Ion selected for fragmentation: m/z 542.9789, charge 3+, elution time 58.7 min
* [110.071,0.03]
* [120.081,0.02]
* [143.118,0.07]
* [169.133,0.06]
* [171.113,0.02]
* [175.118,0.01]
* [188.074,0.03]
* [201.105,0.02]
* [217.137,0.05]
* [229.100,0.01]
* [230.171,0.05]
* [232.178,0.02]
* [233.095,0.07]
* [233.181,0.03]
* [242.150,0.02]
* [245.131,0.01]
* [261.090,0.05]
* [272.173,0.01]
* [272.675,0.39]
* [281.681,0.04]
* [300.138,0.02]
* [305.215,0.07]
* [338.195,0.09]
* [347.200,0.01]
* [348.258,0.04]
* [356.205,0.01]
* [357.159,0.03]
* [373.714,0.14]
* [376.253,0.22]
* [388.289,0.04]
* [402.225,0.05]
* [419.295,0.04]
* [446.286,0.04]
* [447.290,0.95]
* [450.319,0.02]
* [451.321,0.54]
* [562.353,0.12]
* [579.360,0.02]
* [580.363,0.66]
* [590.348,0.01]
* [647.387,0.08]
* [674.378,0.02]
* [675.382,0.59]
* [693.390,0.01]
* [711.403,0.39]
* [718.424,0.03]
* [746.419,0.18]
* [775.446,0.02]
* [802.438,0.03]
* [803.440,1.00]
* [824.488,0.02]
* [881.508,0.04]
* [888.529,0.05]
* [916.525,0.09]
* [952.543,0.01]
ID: (+304.21)-AAPMAGLMEK(+304.21), confident
Modifications: a TMTpro tag on the N-terminus and a TMTpro tag on K10; Elemental formula: C59[13C]14H125N13[15N]4O19S2; Monoisotopic mass: 1625.9130 Da; Intensity explained: 83%; Bonds covered: 8 of 9; Organism: Homo sapiens; Order not fixed by the main ion series: P3-M4
Ion assignments: 143.12 = int GL-CO, 171.11 = int GL, 201.11 = int PM-CO, 217.14 = int LM-CO, 229.10 = int PM, 233.10 = int ME-CO, 242.15 = int AGL, 245.13 = int LM, 261.09 = int ME, 281.68 = y2-H2O++, 300.14 = int APM, 305.22 = cleaved tag, 347.20 = y3-H2O++, 348.26 = a1, 356.21 = y3++, 357.16 = int PMAG, 376.25 = b1, 419.30 = a2, 447.29 = b2, 451.32 = y1, 562.35 = y2-H2O, 580.36 = y2, 647.39 = a4, 675.38 = b4, 693.39 = y3-H2O, 711.40 = y3, 718.42 = a5, 746.42 = b5, 775.45 = a6, 803.44 = b6, 824.49 = y4, 881.51 = y5, 888.53 = a7, 916.53 = b7, 952.54 = y6

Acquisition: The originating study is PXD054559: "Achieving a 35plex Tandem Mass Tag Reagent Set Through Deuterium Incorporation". The sample was obtained from Homo sapiens. Recorded for this sample: material: cells. Protease for the digest: trypsin. MS/MS fragmentation: HCD.